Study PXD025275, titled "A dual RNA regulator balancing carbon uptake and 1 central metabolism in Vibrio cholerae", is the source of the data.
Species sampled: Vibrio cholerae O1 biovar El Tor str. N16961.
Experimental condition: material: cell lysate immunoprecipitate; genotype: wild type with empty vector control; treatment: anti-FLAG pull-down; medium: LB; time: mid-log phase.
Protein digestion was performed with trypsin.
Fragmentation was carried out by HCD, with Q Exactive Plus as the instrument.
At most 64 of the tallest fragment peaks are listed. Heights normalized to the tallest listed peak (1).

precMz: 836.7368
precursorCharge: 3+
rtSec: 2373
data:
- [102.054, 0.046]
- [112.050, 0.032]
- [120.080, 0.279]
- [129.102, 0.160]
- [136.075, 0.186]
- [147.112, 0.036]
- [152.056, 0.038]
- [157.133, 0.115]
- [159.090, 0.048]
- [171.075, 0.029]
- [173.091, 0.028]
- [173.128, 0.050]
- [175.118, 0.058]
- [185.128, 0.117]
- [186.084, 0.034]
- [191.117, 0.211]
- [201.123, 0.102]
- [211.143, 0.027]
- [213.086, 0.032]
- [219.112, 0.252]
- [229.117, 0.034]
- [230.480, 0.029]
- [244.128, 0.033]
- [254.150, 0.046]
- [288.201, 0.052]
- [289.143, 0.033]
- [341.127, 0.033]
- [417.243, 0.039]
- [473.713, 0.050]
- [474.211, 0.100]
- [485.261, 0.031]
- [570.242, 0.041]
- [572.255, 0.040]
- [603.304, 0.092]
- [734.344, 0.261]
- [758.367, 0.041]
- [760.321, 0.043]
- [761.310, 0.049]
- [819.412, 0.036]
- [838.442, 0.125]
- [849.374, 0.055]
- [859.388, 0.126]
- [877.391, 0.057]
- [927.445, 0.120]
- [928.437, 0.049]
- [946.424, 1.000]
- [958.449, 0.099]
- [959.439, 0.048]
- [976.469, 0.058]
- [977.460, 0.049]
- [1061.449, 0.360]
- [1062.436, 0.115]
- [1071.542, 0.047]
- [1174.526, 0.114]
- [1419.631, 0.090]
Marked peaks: 175.12 [y1 +R], 288.20 [y2 +I], 417.24 [y3 +E], 603.30 [y5 +AD], 734.34 [y6 +M], 849.37 [y7 +D], 946.42 [y8 +P], 473.71 [y8 2+], 1061.45 [y9 +D], 1174.53 [y10 +L], 1419.63 [y13 +GTS], 219.11 [b2 +AF], 877.39 [b9], 976.47 [b10 +V], 760.32 [b8-H2O], 761.31 [b8-NH3], 859.39 [b9-H2O], 958.45 [b10-H2O], 959.44 [b10-NH3], 1071.54 [b11-H2O], 191.12 [a2], 173.09 [internal AT], 173.13 [internal TV-CO], 186.08 [internal NA], 201.12 [internal TV], 213.09 [internal DP], 229.12 [internal LD], 102.05 [immonium E], 120.08 [immonium F]
Peptide call: AFASDNATVVIGTSLDPDMADEIR - high
Elemental formula: C106H170N28O40S
Share of listed intensity explained: 69%
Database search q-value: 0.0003
Protein: Cell division protein FtsZ (ftsZ, Q9KPH1)
Position in protein: 285-308
Organism: Vibrio cholerae
Measured neutral mass: 2507.189 Da